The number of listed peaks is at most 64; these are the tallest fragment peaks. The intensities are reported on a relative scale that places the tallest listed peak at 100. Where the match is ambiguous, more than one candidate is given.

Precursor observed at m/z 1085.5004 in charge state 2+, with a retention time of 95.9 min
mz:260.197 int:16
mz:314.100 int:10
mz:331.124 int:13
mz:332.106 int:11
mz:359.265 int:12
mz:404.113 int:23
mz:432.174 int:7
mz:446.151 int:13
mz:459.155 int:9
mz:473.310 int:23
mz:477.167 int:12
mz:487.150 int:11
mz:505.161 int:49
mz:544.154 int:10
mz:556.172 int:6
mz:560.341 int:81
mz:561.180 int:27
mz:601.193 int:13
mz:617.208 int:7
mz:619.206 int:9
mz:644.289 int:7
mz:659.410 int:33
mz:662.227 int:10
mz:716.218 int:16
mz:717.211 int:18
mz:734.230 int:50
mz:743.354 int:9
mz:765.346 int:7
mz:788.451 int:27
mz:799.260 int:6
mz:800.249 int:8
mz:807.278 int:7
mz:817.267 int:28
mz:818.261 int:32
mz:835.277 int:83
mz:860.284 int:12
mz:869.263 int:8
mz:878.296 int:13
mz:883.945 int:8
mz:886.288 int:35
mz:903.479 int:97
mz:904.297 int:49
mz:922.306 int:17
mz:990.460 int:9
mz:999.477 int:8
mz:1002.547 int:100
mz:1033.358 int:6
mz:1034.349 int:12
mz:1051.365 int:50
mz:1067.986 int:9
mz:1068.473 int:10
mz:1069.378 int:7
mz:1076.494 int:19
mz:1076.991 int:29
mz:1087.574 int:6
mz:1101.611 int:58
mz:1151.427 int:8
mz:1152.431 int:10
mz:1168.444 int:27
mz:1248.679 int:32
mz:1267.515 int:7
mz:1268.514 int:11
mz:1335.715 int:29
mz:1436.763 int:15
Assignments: 1002.547 [y9], 903.479 [y8], 835.277 [b7], 560.341 [y5], 1101.611 [y10], 1051.365 [b9-H2O], 734.230 [b6], 505.161 [b4], 904.297 [b8-H2O], 659.410 [y6], 1248.679 [y11], 1335.715 [y12], 1076.991 [prec-NH3 2+], 817.267 [b7-H2O], 1168.444 [b10], 788.451 [y7], 404.113 [b3], 473.310 [y4], 1076.494 [prec-H2O 2+], 922.306 [b8], 260.197 [y2], 716.218 [b6-H2O], 1436.763 [y13], 601.193 [b5-H2O], 331.124 [int. DTN], 446.151 [int. DDTN], 477.167 [a4], 359.265 [y3], 332.106 [int. DDT], 487.150 [b4-H2O], 314.100 [int. DDT-H2O], 1152.431 [b10-NH3 iso1], 619.206 [b5], 990.460 [y18-NH3 2+], 1151.427 [b10-NH3], 883.945 [y16 2+], 432.174 [int. TNDT], 807.278 [a7], 1069.378 [b9], 1267.515 [b11]
Call: [Acetyl]-MDDTNDTSFVVDEVSNVIK
Probability: 99%
Also possible: none
Precursor error: +3.6 ppm; Backbone bonds with an ion: 15 of 18; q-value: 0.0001

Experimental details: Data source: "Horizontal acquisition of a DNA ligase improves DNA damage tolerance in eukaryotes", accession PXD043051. The sample is from Adineta vaga. Digestion was done with trypsin. Data were collected on timsTOF Pro.